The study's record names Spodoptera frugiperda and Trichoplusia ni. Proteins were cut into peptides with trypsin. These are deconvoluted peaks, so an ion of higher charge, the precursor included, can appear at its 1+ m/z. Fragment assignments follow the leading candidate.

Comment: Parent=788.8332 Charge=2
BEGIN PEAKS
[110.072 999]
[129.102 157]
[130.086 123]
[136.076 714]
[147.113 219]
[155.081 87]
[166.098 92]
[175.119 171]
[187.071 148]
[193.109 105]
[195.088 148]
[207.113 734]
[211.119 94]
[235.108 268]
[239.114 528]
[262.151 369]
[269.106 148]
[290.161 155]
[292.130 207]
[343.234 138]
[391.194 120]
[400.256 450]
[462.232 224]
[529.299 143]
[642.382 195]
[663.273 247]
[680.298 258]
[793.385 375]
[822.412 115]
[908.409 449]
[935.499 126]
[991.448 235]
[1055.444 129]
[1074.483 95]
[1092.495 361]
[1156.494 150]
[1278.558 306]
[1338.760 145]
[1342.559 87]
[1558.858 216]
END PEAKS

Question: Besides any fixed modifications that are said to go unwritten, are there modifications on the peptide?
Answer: The answer is yes: oxidation on M6 and dioxidation on W9.

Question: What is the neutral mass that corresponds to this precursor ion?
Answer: Multiplying (m/z − 1.00728) by 2 gives a neutral mass of 1575.652 Da.

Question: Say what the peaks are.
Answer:
| m/z | ion |
|---|---|
| 175.119 | y1 +R |
| 262.151 | y2 +S |
| 391.194 | y3 +E |
| 462.232 | y4 +A |
| 680.298 | y5 +W[Dioxidation] |
| 793.385 | y6 +L |
| 908.409 | y7 +D |
| 1055.444 | y8 +M[Oxidation] |
| 1156.494 | y9 +T |
| 1342.559 | y11 +GE |
| 235.108 | b2 +AY |
| 292.130 | b3 +G |
| 663.273 | y5-NH3 |
| 991.448 | y8-CH4SO |
| 1092.495 | y9-CH4SO |
| 1278.558 | y11-CH4SO |
| 207.113 | a2 |
| 187.071 | internal-GE |
| 136.076 | Y immonium |

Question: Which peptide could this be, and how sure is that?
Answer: AYGETM[Oxidation]DLW[Dioxidation]AESR [0.90]

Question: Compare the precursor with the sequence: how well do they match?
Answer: Calculation gives m/z 788.8328, hence an error of +0.4 ppm.